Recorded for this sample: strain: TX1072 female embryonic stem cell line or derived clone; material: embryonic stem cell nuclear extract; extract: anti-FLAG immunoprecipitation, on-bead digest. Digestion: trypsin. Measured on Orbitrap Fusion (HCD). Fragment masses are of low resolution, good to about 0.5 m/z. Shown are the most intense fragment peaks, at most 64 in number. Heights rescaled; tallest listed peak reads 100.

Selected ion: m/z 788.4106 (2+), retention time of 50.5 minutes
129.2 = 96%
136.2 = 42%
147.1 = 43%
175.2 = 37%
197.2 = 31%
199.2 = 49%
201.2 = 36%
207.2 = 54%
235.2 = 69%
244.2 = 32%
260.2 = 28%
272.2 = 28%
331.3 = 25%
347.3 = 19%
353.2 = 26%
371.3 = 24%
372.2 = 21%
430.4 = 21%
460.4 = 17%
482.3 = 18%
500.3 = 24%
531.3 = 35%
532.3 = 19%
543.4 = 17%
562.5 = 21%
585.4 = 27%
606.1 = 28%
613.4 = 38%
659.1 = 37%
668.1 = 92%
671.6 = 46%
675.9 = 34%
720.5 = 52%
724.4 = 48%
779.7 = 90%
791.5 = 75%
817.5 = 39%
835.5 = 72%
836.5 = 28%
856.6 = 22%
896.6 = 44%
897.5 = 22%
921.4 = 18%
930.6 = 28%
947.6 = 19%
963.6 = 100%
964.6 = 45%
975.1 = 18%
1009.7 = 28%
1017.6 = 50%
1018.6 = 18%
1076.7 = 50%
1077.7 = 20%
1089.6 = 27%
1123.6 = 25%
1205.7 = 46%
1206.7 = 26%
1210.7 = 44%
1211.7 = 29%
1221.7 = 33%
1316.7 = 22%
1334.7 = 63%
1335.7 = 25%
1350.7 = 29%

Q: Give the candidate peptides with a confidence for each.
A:
* AYMSNLESHLAVLK	99%

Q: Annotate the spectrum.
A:
y1: 147.1
y2: 260.2
y4: 430.4
y5: 543.4
y8: 896.6
y9: 1009.7
y10: 1123.6
y10^2+: 562.5
y11: 1210.7
y11^2+: 606.1
y12^2+: 671.6
b2: 235.2
b12: 1316.7
y1-18: 129.2
a2: 207.2
precursor-18^2+: 779.7
Y immonium: 136.2
y8 M+1: 897.5
y11 M+1: 1211.7

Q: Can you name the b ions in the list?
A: b2 and b12.

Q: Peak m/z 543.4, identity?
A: At m/z 543.4 the ion is y5, which denotes the last 5 residues (LAVLK), charge 1+.

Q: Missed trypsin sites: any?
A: None were missed.

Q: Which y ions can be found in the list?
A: y1, y2, y4, y5, y8, y9, y10, y11 and y12.